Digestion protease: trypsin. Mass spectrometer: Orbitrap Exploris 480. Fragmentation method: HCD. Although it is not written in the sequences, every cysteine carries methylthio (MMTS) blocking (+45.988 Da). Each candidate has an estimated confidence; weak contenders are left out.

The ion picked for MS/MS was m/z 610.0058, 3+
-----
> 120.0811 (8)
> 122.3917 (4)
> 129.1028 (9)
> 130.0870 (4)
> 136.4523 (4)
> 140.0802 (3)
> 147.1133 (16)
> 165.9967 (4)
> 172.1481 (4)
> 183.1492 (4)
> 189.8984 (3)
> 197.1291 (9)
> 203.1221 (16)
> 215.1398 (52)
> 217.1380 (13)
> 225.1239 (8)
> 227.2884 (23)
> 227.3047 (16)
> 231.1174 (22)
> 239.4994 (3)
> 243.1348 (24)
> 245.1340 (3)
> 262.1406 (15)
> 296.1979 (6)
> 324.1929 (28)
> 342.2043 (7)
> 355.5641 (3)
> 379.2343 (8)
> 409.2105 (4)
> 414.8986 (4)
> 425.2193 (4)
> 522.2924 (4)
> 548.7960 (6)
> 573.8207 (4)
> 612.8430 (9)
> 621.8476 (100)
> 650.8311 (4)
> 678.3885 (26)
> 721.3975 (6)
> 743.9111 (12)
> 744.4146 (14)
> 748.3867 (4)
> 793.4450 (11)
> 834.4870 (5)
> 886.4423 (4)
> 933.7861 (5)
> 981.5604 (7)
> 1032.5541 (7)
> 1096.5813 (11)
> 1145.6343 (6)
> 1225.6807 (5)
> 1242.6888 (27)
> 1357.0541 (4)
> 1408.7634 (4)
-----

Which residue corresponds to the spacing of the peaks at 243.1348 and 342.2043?
Here the gap is 99.0695, a match for valine (V) with its residue mass of 99.0684.

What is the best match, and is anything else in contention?
#1 ELVMLPLQRPELFDK | high

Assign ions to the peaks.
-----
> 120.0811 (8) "imm. F"
> 122.3917 (4) "unknown"
> 129.1028 (9) "y1-18"
> 130.0870 (4) "y1-17"
> 136.4523 (4) "unknown"
> 140.0802 (3) "unknown"
> 147.1133 (16) "y1"
> 165.9967 (4) "unknown"
> 172.1481 (4) "unknown"
> 183.1492 (4) "unknown"
> 189.8984 (3) "unknown"
> 197.1291 (9) "unknown"
> 203.1221 (16) "internal VM-28"
> 215.1398 (52) "a2"
> 217.1380 (13) "internal ML-28"
> 225.1239 (8) "b2-18"
> 227.2884 (23) "unknown"
> 227.3047 (16) "unknown"
> 231.1174 (22) "internal VM"
> 239.4994 (3) "unknown"
> 243.1348 (24) "b2"
> 245.1340 (3) "internal ML"
> 262.1406 (15) "y2"
> 296.1979 (6) "unknown"
> 324.1929 (28) "b3-18"
> 342.2043 (7) "b3"
> 355.5641 (3) "unknown"
> 379.2343 (8) "unknown"
> 409.2105 (4) "y3"
> 414.8986 (4) "unknown"
> 425.2193 (4) "unknown"
> 522.2924 (4) "y4"
> 548.7960 (6) "unknown"
> 573.8207 (4) "unknown"
> 612.8430 (9) "y10-18(2+)"
> 621.8476 (100) "y10(2+)"
> 650.8311 (4) "unknown"
> 678.3885 (26) "y11(2+)"
> 721.3975 (6) "internal PLQRPE"
> 743.9111 (12) "y12(2+)"
> 744.4146 (14) "y12(2+) M+1"
> 748.3867 (4) "y6"
> 793.4450 (11) "y13(2+)"
> 834.4870 (5) "unknown"
> 886.4423 (4) "unknown"
> 933.7861 (5) "unknown"
> 981.5604 (7) "unknown"
> 1032.5541 (7) "y8"
> 1096.5813 (11) "unknown"
> 1145.6343 (6) "y9"
> 1225.6807 (5) "unknown"
> 1242.6888 (27) "y10"
> 1357.0541 (4) "unknown"
> 1408.7634 (4) "unknown"
-----

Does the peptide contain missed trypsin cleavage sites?
There are none.